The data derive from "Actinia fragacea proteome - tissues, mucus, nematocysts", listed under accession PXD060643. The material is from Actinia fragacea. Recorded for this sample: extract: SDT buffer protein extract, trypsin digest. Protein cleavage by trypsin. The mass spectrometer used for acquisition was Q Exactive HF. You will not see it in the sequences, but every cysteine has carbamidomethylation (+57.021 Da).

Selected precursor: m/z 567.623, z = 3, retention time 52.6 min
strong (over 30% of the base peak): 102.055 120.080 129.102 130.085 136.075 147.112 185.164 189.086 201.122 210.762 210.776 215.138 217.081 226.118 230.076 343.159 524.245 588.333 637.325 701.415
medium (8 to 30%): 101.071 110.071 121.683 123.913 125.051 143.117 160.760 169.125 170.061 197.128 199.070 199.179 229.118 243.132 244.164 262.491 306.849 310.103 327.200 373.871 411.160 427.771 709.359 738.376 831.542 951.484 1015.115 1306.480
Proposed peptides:
#1 SEGHLIM[Oxidation]SEIDNLVK: 99%
Mods: oxidation on M7 | Molecular formula: C72H121N19O26S | Calculated mass: 1699.8451 Da | Stretches of unproven order: S1-E2, G3-H4, M7-E9, D11-V14
Fragment assignments:
mz,ion
129.102,y1-H2O
588.333,y5
147.112,y1
343.159,int IDN
189.086,a2
217.081,b2
102.055,Imm-E
637.325,b6
701.415,y6
524.245,b5
130.085,y1-NH3
327.200,int NLV
411.160,b4
199.070,b2-H2O
110.071,Imm-H